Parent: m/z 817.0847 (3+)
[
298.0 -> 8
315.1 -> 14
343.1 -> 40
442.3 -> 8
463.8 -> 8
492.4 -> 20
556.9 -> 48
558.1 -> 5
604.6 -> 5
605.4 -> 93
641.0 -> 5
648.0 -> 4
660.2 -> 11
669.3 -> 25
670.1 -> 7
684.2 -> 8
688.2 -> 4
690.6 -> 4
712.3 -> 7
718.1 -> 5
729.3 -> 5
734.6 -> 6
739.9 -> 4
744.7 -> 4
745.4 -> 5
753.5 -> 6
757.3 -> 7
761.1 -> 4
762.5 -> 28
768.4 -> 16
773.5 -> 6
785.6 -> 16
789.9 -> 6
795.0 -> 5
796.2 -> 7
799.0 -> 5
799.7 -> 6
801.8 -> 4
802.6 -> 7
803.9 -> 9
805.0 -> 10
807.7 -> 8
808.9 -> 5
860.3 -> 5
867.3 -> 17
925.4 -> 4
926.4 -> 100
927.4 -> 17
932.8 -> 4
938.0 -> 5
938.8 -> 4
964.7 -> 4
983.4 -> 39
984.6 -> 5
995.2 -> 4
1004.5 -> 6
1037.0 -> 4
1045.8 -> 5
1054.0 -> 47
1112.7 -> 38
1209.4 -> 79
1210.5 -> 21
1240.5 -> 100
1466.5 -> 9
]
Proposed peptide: [+229.1629]-IPEDEIWQPEPESLDVPAR, probability 0.99
Formula: C107[13C]4H170N25[15N]O36 | Precursor error: -2.2 ppm | Matched intensity: 76% | Cleavages seen: 7 of 18 | Order not shown by the fragments: I1-D4, E5-I6, W7-Q8, P11-E12, S13-D15, V16-R19
Peak labels: 442.3 [y4], 757.3 [y7 +SLD], 983.4 [y9 +PE], 492.4 [y9++], 556.9 [y10++ +E], 1209.4 [y11 +P], 605.4 [y11++], 762.5 [y13++ +WQ], 684.2 [b4], 926.4 [b6 +EI], 463.8 [b6++], 1240.5 [b8 +WQ], 1466.5 [b10 +PE], 1004.5 [b15++], 938.0 [b14-H2O++], 315.1 [a1], 343.1 [y3 or b1], 660.2 [b9-H2O++ or y12-H2O++], 669.3 [y12++ or b9++], 1054.0 [y18++ or b16++], 1112.7 [b7 or y10], 927.4 [b6 13C], 984.6 [y9 13C], 1210.5 [y11 13C]

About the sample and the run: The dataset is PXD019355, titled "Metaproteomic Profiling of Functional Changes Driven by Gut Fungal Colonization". The origin of the sample is Mus musculus. Recorded for this sample: material: jejunal tissue. The enzyme used for digestion was trypsin. The peptide ions were fragmented by CID; the mass spectrometer was Orbitrap Fusion Lumos. Fragments were measured at unit resolution, so match them within 0.5 m/z.